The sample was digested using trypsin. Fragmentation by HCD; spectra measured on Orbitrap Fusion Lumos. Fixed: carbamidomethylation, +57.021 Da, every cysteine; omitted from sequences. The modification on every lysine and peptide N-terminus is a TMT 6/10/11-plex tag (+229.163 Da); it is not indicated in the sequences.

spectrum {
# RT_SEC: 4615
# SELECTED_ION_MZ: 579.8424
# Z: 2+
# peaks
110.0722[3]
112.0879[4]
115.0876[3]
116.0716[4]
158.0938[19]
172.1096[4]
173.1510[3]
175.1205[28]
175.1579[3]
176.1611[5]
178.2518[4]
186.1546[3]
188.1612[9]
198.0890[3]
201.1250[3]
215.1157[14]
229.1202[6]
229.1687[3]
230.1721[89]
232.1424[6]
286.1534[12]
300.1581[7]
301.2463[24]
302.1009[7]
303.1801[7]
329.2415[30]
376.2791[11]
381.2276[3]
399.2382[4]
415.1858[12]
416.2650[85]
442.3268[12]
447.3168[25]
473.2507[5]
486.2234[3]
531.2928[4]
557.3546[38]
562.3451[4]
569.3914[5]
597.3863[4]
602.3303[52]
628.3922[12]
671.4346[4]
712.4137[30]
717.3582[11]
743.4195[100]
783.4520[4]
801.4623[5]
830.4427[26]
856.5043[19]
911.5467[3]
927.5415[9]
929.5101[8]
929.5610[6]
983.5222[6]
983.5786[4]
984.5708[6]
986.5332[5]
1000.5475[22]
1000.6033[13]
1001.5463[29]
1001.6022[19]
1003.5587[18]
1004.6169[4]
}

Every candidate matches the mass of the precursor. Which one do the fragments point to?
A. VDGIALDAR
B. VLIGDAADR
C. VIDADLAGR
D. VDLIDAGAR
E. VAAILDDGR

Best fit: C
How many b and y ions does each candidate match? 4 for A, 6 for B, 16 for C, 8 for D and 6 for E.

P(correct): 0.99
What each peak is: immonium R-NH3 at 112.09; y1-NH3 at 158.09; y1 at 175.12; internal ID-CO at 201.13; y2-NH3 at 215.12; internal ID at 229.12; whole tag at 230.17; y2 at 232.14; y3-NH3 at 286.15; internal IDA at 300.16; a1 at 301.25; internal DAD at 302.10; y3 at 303.18; b1 at 329.24; y4-NH3 at 399.24; internal IDAD at 415.19; y4 at 416.27; b2 at 442.33; y5 at 531.29; b3 at 557.35; y6 at 602.33; b4 at 628.39; y7 at 717.36; b5 at 743.42; y8 at 830.44; b6 at 856.50; b7 at 927.54; b8 at 984.57